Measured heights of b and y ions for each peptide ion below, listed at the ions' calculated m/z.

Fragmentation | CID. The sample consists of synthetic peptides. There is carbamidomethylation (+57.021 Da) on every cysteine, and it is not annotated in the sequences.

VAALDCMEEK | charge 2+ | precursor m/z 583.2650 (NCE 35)
171.113; 10 (b2) | 242.150; 25 (b3) | 276.155; 6 (y2) | 355.234; 14 (b4) | 405.198; 5 (y3) | 406.152; 1 (y6++) |
462.694; 3 (y7++) | 470.261; 13 (b5) | 498.212; 40 (y8++) | 533.731; 12 (y9++) | 536.238; 6 (y4) | 630.292; 2 (b6) |
696.269; 25 (y5) | 761.332; 6 (b7) | 811.296; 100 (y6) | 890.375; 10 (b8) | 924.380; 44 (y7) | 995.417; 98 (y8) |
1019.417; 9 (b9) | 1066.454; 12 (y9)

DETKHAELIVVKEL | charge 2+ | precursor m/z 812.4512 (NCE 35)
346.124; 4 (b3) | 389.239; 23 (y3) | 406.183; 2 (b7++) | 474.219; 2 (b4) | 488.308; 14 (y4) | 507.316; 4 (y9++) |
519.267; 7 (b9++) | 568.801; 41 (b10++) | 587.376; 14 (y5) | 611.278; 5 (b5) | 618.335; 12 (b11++) | 639.893; 4 (y11++) |
682.315; 32 (b6) | 690.417; 77 (y12++) | 700.460; 9 (y6) | 746.904; 100 (b13++) | 754.938; 27 (y13++) | 924.442; 12 (b8) |
942.587; 5 (y8) | 1013.624; 5 (y9) | 1037.526; 29 (b9) | 1136.595; 36 (b10) | 1150.683; 25 (y10) | 1235.663; 46 (b11) |
1363.758; 5 (b12)

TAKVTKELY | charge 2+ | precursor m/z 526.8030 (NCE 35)
173.092; 5 (b2) | 182.081; 11 (y1) | 295.165; 11 (y2) | 301.187; 6 (b3) | 315.203; 2 (b6++) | 327.179; 2 (y5++) |
379.724; 4 (b7++) | 400.255; 31 (b4) | 424.208; 2 (y3) | 436.266; 49 (b8++) | 440.761; 100 (y7++) | 476.279; 10 (y8++) |
501.303; 15 (b5) | 552.303; 7 (y4) | 629.398; 7 (b6) | 653.350; 37 (y5) | 752.419; 38 (y6) | 758.441; 9 (b7) |
871.525; 14 (b8) | 880.514; 14 (y7)

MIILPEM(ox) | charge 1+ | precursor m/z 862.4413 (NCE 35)
358.216; 3 (b3) | 392.149; 100 (y3) | 471.300; 4 (b4) | 505.233; 25 (y4) | 568.353; 2 (b5) | 618.317; 6 (y5) |
697.395; 8 (b6)

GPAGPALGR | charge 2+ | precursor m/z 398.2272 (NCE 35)
155.081; 26 (b2) | 175.119; 1 (y1) | 226.119; 24 (b3) | 232.140; 13 (y2) | 257.161; 15 (y5++) | 283.140; 36 (b4) |
285.672; 3 (y6++) | 321.190; 5 (y7++) | 345.224; 7 (y3) | 369.716; 20 (y8++) | 380.193; 3 (b5) | 416.262; 3 (y4) |
451.230; 5 (b6) | 513.314; 100 (y5) | 564.314; 9 (b7) | 570.336; 82 (y6) | 621.336; 1 (b8) | 641.373; 55 (y7)

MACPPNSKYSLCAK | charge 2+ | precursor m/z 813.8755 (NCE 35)
363.116; 12 (b3) | 378.181; 4 (y3) | 491.265; 2 (y4) | 535.769; 2 (y9++) | 568.747; 2 (b10++) | 578.297; 5 (y5) |
584.295; 8 (y10++) | 625.289; 2 (b11++) | 632.821; 100 (y11++) | 671.264; 1 (b6) | 712.837; 49 (y12++) | 740.823; 1 (b13++) |
741.360; 10 (y6) | 748.355; 6 (y13++) | 758.296; 2 (b7) | 869.455; 4 (y7) | 956.487; 4 (y8) | 1049.454; 2 (b9) |
1070.530; 2 (y9) | 1136.486; 2 (b10) | 1167.583; 11 (y10) | 1249.570; 4 (b11) | 1264.635; 49 (y11) | 1409.601; 2 (b12) |
1480.638; 3 (b13)

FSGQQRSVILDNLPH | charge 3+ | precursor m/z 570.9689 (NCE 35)
235.108; 16 (b2) | 253.130; 16 (y2) | 352.677; 3 (b6++) | 354.687; 13 (y6++) | 366.214; 5 (y3) | 396.193; 5 (b7++) |
411.229; 25 (y7++) | 420.188; 5 (b4) | 445.728; 56 (b8++) | 460.764; 2 (y8++) | 480.257; 26 (y4) | 502.270; 41 (b9++) |
504.280; 3 (y9++) | 548.246; 6 (b5) | 558.812; 24 (b10++) | 582.330; 7 (y10++) | 595.283; 69 (y5) | 616.325; 23 (b11++) |
646.359; 16 (y11++) | 673.347; 11 (b12++) | 704.347; 9 (b6) | 708.367; 87 (y6) | 710.389; 14 (y12++) | 729.889; 27 (b13++) |
738.900; 100 (y13++) | 778.415; 10 (b14++) | 782.416; 39 (y14++) | 791.379; 6 (b7) | 821.452; 68 (y7) | 890.448; 25 (b8) |
920.520; 2 (y8) | 1003.532; 11 (b9) | 1007.552; 1 (y9)

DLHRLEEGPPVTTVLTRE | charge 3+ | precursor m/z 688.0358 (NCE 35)
229.118; 2 (b2) | 261.643; 4 (b4++) | 304.162; 6 (y2) | 309.184; 1 (y5++) | 359.708; 3 (y6++) | 366.177; 4 (b3) |
382.706; 8 (b6++) | 405.209; 17 (y3) | 410.232; 12 (y7++) | 447.227; 18 (b7++) | 459.766; 3 (y8++) | 475.738; 20 (b8++) |
508.293; 10 (y9++) | 518.293; 57 (y4) | 522.278; 9 (b4) | 524.265; 60 (b9++) | 556.819; 89 (y10++) | 572.791; 42 (b10++) |
585.330; 15 (y11++) | 617.362; 31 (y5) | 622.325; 100 (b11++) | 635.362; 8 (b5) | 649.851; 15 (y12++) | 672.849; 40 (b12++) |
714.372; 37 (y13++) | 718.409; 39 (y6) | 723.373; 12 (b13++) | 764.405; 37 (b6) | 770.914; 3 (y14++) | 772.907; 25 (b14++) |
819.457; 77 (y7) | 829.449; 10 (b15++) | 848.965; 17 (y15++) | 879.973; 4 (b16++) | 893.448; 27 (b7) | 917.495; 17 (y16++) |
918.525; 14 (y8) | 950.469; 41 (b8) | 958.023; 15 (b17++) | 1015.578; 44 (y9) | 1047.522; 2 (b9) | 1112.631; 5 (y10) |
1169.652; 5 (y11) | 1243.643; 4 (b11) | 1298.695; 2 (y12)

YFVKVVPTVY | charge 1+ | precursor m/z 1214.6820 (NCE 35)
410.207; 6 (b3) | 479.250; 3 (y4) | 538.302; 7 (b4) | 578.318; 2 (y5) | 637.371; 27 (b5) | 736.439; 100 (b6) |
805.482; 4 (y7) | 833.492; 3 (b7) | 904.550; 2 (y8) | 934.540; 8 (b8) | 1033.608; 78 (b9)

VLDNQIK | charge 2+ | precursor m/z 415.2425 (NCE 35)
147.113; 2 (y1) | 213.160; 22 (b2) | 260.197; 2 (y2) | 328.187; 2 (b3) | 365.708; 2 (y6++) | 502.298; 4 (y4) |
570.288; 1 (b5) | 617.325; 100 (y5) | 683.372; 4 (b6) | 730.409; 11 (y6)

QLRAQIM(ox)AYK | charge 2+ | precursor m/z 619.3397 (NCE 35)
310.176; 23 (y2) | 355.719; 10 (b6++) | 381.213; 23 (y3) | 385.199; 3 (y6++) | 398.251; 10 (b3) | 420.718; 26 (y7++) |
429.237; 19 (b7++) | 464.755; 35 (b8++) | 469.288; 3 (b4) | 498.768; 3 (y8++) | 528.249; 19 (y4) | 546.287; 29 (b9++) |
555.310; 32 (y9++) | 597.347; 100 (b5) | 641.333; 10 (y5) | 710.431; 29 (b6) | 769.391; 3 (y6) | 840.428; 16 (y7) |
857.466; 26 (b7) | 928.503; 42 (b8) | 1091.567; 61 (b9) | 1109.614; 13 (y9)

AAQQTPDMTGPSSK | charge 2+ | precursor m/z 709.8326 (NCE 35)
234.145; 3 (y2) | 271.140; 6 (b3) | 399.199; 7 (b4) | 418.230; 6 (y4) | 475.251; 13 (y5) | 500.246; 38 (b5) |
574.766; 2 (y11++) | 576.299; 11 (y6) | 597.299; 2 (b6) | 638.796; 26 (y12++) | 674.314; 8 (y13++) | 822.366; 3 (y8) |
843.367; 4 (b8) | 919.419; 100 (y9) | 944.414; 5 (b9) | 1001.436; 5 (b10) | 1020.467; 34 (y10) | 1148.525; 15 (y11) |
1185.521; 2 (b12) | 1272.552; 2 (b13)

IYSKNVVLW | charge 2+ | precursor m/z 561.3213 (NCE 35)
205.097; 40 (y1) | 277.155; 18 (b2) | 318.181; 48 (y2) | 364.187; 2 (b3) | 402.734; 3 (b7++) | 417.250; 6 (y3) |
459.276; 9 (b8++) | 492.282; 1 (b4) | 504.779; 3 (y8++) | 630.361; 2 (y5) | 705.393; 14 (b6) | 758.456; 3 (y6) |
804.461; 64 (b7) | 845.488; 61 (y7) | 917.545; 100 (b8) | 1008.551; 4 (y8)